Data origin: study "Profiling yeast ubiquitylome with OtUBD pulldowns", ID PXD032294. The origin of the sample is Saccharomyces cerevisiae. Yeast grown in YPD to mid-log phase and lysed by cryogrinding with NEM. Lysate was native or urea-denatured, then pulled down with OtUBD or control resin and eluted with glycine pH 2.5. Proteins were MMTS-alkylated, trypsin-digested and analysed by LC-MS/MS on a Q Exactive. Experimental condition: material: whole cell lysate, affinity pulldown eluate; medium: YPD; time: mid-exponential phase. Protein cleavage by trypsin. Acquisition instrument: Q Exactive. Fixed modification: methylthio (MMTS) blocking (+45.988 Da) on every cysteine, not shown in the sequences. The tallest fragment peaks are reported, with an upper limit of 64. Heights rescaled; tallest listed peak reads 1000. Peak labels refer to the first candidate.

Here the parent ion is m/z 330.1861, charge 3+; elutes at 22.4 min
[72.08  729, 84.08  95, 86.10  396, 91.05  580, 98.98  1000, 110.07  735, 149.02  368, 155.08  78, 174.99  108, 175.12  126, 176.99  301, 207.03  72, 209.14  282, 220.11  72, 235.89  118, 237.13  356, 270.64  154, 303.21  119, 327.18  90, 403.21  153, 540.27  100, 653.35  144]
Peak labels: {"y1 +R": 175.12, "y3 +NN": 403.21, "y4 +H": 540.27, "y4^2+": 270.64, "y5 +L": 653.35, "y5^2+": 327.18, "b2 +VH": 237.13, "a2": 209.14, "immonium V": 72.08, "immonium L/I": 86.10, "immonium H": 110.07}
Assignment: VHVLHNNR (confident, 99%)
Chemical formula: C42H69N17O11
Calculated monoisotopic mass: 987.5362 Da
Precursor mass error: +0.2 ppm
Bonds covered: 5 of 7
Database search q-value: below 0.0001
Taxon: Saccharomyces cerevisiae
Order not shown by the fragments: V1-H2